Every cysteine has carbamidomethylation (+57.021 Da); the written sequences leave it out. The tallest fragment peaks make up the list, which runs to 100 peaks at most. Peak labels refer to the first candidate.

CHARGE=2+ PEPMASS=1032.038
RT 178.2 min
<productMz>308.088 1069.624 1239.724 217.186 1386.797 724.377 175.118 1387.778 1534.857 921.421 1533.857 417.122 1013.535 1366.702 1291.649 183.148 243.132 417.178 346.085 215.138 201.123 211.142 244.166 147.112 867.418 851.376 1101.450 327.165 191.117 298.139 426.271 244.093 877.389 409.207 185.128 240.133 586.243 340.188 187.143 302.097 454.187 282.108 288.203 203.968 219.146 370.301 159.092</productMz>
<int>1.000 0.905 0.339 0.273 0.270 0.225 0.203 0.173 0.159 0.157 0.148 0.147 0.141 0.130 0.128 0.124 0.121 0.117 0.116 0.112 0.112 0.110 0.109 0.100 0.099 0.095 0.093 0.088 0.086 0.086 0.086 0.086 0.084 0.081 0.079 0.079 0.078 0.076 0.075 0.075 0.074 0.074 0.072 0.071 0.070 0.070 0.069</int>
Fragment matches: 175.12 is y1 | 288.20 is y2 | 1069.62 is y9 | 1239.72 is y11 | 1386.80 is y12 | 1533.86 is y13 | 201.12 is a2 | 302.10 is internal-DDA | 346.09 is internal-DDD | 417.12 is internal-DDDA | 1534.86 is y13 13C
Assignment: IDDDAFFGLPSLEELILR
Certainty: strong, 90%
Modifications: none
Molecular formula: C95H147N21O30
Theoretical neutral mass: 2062.0623 Da
Share of listed intensity explained: 35%
Backbone bonds with an ion: 6 of 17
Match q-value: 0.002
Protein match: Epiphycan (epyc, B0S5X0)
Location: 572-589
Organism: Danio rerio
Neutral mass: 2062.061 Da
Order not fixed by the main ion series: I1-A5, G8-L9, P10-I16

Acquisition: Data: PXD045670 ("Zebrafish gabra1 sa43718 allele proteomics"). Biological source: Danio rerio. Experimental condition: material: whole brain homogenate. Digestion was done with trypsin. Measurements were performed with Q Exactive as the instrument.